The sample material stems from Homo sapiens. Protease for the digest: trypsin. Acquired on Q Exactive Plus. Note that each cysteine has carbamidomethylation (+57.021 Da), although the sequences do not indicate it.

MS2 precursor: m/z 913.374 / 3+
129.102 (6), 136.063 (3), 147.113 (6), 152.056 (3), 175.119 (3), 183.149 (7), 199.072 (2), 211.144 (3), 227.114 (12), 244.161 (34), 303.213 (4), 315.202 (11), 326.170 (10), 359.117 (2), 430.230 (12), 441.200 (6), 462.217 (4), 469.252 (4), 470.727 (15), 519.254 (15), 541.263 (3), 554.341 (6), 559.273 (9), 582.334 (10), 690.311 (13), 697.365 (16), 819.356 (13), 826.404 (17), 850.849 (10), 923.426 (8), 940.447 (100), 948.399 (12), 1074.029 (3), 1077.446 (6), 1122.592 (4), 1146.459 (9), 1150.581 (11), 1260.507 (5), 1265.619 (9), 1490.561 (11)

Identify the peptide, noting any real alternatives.
SRPQIDENPLDDNS(ph)EEEMEDAPK [high, 99%]

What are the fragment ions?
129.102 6 y1-H2O
136.063 3 ?
147.113 6 y1
152.056 3 ?
175.119 3 ?
183.149 7 int. PL-CO
199.072 2 ?
211.144 3 int. PL
227.114 12 b2-NH3
244.161 34 y2
303.213 4 ?
315.202 11 y3
326.170 10 int. PLD
359.117 2 int. DEN
430.230 12 y4
441.200 6 int. PLDD
462.217 4 b8-NH3^2
469.252 4 b4
470.727 15 b8^2
519.254 15 b9^2
541.263 3 y5-H2O
554.341 6 a5
559.273 9 y5
582.334 10 b5
690.311 13 y6
697.365 16 b6
819.356 13 y7
826.404 17 b7
850.849 10 y15-H3PO4^2
923.426 8 b8-NH3
940.447 100 b8
948.399 12 y8
1074.029 3 ?
1077.446 6 y9
1122.592 4 a10
1146.459 9 y10-H3PO4
1150.581 11 b10
1260.507 5 y11-H3PO4
1265.619 9 b11
1490.561 11 y13-H3PO4